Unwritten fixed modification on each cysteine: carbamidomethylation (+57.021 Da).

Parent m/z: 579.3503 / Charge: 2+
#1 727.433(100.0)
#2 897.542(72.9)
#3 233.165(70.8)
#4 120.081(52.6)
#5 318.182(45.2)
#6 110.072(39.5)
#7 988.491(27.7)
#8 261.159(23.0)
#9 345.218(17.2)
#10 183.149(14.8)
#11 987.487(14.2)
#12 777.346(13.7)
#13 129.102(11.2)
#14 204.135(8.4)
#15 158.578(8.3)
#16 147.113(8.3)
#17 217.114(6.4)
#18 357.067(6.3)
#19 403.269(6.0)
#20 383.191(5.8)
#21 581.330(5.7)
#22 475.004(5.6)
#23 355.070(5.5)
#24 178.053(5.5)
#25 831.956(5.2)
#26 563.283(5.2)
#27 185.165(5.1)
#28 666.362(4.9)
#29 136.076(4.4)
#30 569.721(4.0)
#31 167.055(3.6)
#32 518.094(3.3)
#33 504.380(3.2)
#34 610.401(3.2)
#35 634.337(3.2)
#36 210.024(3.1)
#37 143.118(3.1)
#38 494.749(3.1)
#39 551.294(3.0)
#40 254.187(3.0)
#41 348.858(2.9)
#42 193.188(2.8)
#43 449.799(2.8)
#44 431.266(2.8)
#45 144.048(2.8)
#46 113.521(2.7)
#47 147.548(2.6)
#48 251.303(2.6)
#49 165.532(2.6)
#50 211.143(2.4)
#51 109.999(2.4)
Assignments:
120.081  imm F
129.102  y_1-H2O+
147.113  y_1+
183.149  int(LP-CO)
211.143  int(LP)
233.165  a_2+
261.159  b_2+
318.182  b_3+
383.191  int(PVGE)
403.269  a_4+
431.266  b_4+
581.330  int(PVGEVV)
727.433  y_7+
897.542  y_9+
Candidate: FIGLPVGEVVK
Match confidence: highly likely
Modifications: none
Chemical formula: C56H92N12O14
Monoisotopic mass: 1156.6856 Da
Explained intensity: 63%
Cleavages seen: 4 of 10
Protein match: 23S rRNA 5-hydroxycytidine C2501 synthase (rlhA, P76104)
Precursor neutral mass: 1156.686 Da
Order not fixed by the main ion series: F1-I2, P5-V10

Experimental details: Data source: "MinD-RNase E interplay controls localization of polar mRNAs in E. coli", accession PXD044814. Sample origin: Escherichia coli. Conditions of this sample: strain: chi1488 (minicell-producing); material: minicells (cell poles); extract: anti-GFP pull-down of MS2-GFP-bound RNA, on-bead tryptic digest. The peptides result from digestion with trypsin. MS instrument: Q Exactive Plus. The software merged each recognised isotope cluster into one peak at charge 1.